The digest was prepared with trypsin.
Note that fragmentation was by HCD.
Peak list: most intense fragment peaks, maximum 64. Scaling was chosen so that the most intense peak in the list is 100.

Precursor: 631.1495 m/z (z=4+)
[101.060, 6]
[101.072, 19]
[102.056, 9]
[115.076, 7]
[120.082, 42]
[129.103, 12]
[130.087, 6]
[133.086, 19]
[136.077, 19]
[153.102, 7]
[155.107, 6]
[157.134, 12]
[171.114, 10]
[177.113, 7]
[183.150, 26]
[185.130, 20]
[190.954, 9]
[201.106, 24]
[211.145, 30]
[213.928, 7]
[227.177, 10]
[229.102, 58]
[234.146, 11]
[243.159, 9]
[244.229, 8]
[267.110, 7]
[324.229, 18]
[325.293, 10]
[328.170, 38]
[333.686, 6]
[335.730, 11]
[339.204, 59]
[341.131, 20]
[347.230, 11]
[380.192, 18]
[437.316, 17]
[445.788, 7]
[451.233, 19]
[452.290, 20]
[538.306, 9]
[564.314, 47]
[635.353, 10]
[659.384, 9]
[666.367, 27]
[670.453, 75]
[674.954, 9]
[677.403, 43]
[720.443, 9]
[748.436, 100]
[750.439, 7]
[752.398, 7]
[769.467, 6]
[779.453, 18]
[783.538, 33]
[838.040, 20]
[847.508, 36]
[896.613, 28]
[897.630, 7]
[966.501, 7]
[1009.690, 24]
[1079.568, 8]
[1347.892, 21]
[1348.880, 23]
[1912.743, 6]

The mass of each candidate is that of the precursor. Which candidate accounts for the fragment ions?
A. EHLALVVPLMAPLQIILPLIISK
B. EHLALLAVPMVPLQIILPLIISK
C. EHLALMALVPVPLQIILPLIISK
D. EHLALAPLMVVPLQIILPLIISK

Answer: B (EHLALLAVPMVPLQIILPLIISK). Matches among the b and y ions: 12 for A, 18 for B, 13 for C and 14 for D.

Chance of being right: 0.95
Fragment matches:
Imm-Q	101.072
a1+	102.056
y1-H2O+	129.103
y1-NH3+	130.087
internal LA-CO	157.134
internal AV	171.114
internal PL-CO	183.150
internal LA	185.130
internal PM-CO	201.106
internal PL	211.145
internal LL	227.177
internal PM	229.102
y2+	234.146
b2+	267.110
internal ILP	324.229
internal VPM	328.170
y6++	335.730
b6++	339.204
y3+	347.230
b3+	380.192
internal IILP	437.316
b4+	451.233
internal PLQI	452.290
b10++	538.306
b5+	564.314
b6-H2O+	659.384
internal PMVPLQ	666.367
y6+	670.453
b6+	677.403
a7+	720.443
b7+	748.436
y7+	783.538
y15++	838.040
b8+	847.508
y8+	896.613
y9+	1009.690
y12+	1347.892